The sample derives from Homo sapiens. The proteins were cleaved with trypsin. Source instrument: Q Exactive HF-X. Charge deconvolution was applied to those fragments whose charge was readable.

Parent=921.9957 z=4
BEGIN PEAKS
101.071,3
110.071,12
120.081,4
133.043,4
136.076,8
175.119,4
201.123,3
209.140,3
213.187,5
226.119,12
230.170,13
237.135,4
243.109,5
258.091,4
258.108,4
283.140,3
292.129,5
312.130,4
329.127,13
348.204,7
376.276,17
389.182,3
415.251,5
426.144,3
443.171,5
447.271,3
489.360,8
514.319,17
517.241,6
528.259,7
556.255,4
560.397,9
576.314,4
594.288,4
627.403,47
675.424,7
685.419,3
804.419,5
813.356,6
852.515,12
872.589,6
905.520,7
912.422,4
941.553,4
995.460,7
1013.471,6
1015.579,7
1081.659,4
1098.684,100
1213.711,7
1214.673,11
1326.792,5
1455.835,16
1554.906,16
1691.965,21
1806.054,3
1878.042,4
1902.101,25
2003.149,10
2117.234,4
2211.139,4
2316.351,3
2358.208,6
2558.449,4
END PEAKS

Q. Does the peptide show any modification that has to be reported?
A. Yep: a TMT 6/10/11-plex tag on the N-terminus, a TMT 6/10/11-plex tag on K15, carbamidomethylation on C16 and a TMT 6/10/11-plex tag on K26.

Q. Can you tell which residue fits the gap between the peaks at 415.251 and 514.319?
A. That is a gap of 99.068, so it matches valine (V) (residue mass 99.068).

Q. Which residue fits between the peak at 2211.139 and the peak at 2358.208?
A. Taking the difference yields 147.069, in agreement with phenylalanine (F), residue mass 147.068.

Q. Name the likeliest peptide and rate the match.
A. (+229.16)-NAVIPQYQALFSMDK(+229.16)C(+57.02)ELNVTEDALK(+229.16)
How sure: confident, 99%
Competing matches: nothing close

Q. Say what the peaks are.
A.
- 101.071: immonium Q
- 120.081: immonium F
- 133.043: immonium C(cam)
- 136.076: immonium Y
- 230.170: cleaved tag
- 376.276: y1
- 389.182: internal PQY
- 415.251: b2
- 489.360: y2
- 514.319: b3
- 517.241: internal PQYQ
- 560.397: y3
- 627.403: b4
- 675.424: y4
- 852.515: b6
- 905.520: y6
- 1015.579: b7
- 1213.711: y9-H2O
- 1214.673: b9
- 1878.042: y12
- 2211.139: y15
- 2358.208: y16